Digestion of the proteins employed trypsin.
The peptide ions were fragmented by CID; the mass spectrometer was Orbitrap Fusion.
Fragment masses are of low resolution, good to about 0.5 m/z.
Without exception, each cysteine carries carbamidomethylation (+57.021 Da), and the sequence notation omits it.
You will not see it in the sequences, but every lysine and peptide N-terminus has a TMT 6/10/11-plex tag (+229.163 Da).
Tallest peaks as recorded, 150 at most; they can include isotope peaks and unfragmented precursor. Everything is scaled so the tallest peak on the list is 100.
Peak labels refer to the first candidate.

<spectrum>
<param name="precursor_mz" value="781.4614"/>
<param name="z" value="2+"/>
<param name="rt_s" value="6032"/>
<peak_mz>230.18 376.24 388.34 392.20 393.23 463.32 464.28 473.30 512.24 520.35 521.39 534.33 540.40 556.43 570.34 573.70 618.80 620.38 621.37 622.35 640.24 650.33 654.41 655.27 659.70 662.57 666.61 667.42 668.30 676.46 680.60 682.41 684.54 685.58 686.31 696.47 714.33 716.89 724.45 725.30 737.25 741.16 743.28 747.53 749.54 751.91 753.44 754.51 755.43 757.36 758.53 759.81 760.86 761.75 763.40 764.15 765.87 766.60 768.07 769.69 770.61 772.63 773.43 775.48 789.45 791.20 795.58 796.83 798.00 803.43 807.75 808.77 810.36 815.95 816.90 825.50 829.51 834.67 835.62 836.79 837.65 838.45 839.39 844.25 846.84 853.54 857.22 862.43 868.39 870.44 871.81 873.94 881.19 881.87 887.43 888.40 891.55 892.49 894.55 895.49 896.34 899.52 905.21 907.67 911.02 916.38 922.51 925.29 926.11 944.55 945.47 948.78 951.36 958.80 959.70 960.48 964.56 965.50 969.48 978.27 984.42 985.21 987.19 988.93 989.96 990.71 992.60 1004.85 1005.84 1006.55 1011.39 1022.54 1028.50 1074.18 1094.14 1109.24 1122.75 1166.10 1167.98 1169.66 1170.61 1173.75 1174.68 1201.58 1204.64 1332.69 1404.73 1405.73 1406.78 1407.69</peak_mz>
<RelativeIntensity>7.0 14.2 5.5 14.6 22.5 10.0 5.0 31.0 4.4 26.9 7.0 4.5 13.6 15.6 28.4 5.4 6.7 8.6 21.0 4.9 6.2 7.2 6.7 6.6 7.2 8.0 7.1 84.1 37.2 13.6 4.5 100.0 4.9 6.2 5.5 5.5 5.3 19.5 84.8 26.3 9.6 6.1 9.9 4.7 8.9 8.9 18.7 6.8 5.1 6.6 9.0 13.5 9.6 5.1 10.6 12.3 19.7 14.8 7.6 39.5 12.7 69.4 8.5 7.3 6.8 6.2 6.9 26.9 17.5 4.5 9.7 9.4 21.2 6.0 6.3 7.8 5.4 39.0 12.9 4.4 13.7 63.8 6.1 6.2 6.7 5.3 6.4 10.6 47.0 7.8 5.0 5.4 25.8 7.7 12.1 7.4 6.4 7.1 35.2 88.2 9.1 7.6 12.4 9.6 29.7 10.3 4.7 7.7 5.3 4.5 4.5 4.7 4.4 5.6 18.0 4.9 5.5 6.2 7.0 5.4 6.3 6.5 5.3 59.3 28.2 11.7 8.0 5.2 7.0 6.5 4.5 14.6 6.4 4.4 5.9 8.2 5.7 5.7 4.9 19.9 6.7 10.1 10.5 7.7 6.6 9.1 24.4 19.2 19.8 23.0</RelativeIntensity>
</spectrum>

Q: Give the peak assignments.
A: y1 +K = 376.24, y2 +P = 473.30, y3 +P = 570.34, y4 +P = 667.42, y5 +G = 724.45, y6 +L = 837.65, y7 +G = 894.55, y8 +Q = 1022.54, y9 +F = 1169.66, b1 +Y = 393.23, b2 +F = 540.40, b5 +QGL = 838.45, b6 +G = 895.49, b7 +P = 992.60, a7 = 964.56, p-H2O²⁺ = 772.63, b5 13C = 839.39, b6 13C = 896.34, y9 13C = 1170.61

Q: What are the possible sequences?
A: YFQGLGPPPK [0.99]

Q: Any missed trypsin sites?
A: Zero.

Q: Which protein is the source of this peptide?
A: Interferon regulatory factor 9 (IRF9, Q00978), residues 335 to 344.